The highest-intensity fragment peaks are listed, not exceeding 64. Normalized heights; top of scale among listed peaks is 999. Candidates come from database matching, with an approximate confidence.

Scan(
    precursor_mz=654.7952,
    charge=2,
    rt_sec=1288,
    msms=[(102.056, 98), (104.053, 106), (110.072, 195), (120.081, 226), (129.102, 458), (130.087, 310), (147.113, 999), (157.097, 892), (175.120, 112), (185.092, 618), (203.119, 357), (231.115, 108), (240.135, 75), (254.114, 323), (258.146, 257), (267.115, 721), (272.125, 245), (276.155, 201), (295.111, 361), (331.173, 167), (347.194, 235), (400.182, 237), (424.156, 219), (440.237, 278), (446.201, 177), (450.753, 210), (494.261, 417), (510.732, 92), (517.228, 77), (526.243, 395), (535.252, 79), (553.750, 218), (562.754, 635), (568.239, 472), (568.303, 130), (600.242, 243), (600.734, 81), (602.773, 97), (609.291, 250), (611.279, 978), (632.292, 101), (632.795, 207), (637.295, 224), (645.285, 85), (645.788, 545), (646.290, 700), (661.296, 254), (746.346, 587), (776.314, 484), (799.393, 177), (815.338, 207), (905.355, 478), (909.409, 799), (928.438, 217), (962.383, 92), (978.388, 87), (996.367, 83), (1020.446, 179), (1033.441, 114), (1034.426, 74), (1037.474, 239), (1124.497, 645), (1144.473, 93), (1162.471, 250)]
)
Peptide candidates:
- SPSQYHDFAEK	very strong, 99%
Mods: none | Monoisotopic mass: 1307.5782 Da | Error: -1.8 ppm | Intensity explained: 66% | Bonds covered: 10 of 10 | Species: Homo sapiens | Precursor neutral mass: 1307.576 Da
Annotation: 147.113 (y1) | 276.155 (y2) | 347.194 (y3) | 494.261 (y4) | 609.291 (y5) | 746.346 (y6) | 909.409 (y7) | 1037.474 (y8) | 1124.497 (y9) | 562.754 (y9++) | 611.279 (y10++) | 185.092 (b2) | 272.125 (b3) | 400.182 (b4) | 815.338 (b7) | 962.383 (b8) | 1033.441 (b9) | 517.228 (b9++) | 1162.471 (b10) | 129.102 (y1-H2O) | 130.087 (y1-NH3) | 258.146 (y2-H2O) | 446.201 (y7-H2O++) | 1020.446 (y8-NH3) | 510.732 (y8-NH3++) | 553.750 (y9-H2O++) | 602.773 (y10-NH3++) | 254.114 (b3-H2O) | 1144.473 (b10-H2O) | 157.097 (a2) | 645.788 (parent-H2O++) | 646.290 (parent-NH3++) | 102.056 (Imm-E) | 110.072 (Imm-H) | 120.081 (Imm-F)

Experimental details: Material from Homo sapiens was analysed. Sample details: strain: U2OS; treatment: untreated; time: 0 h; extract: His10-SUMO-2 conjugate purification (denaturing). The proteins had been digested by trypsin. Method used for fragmentation: HCD.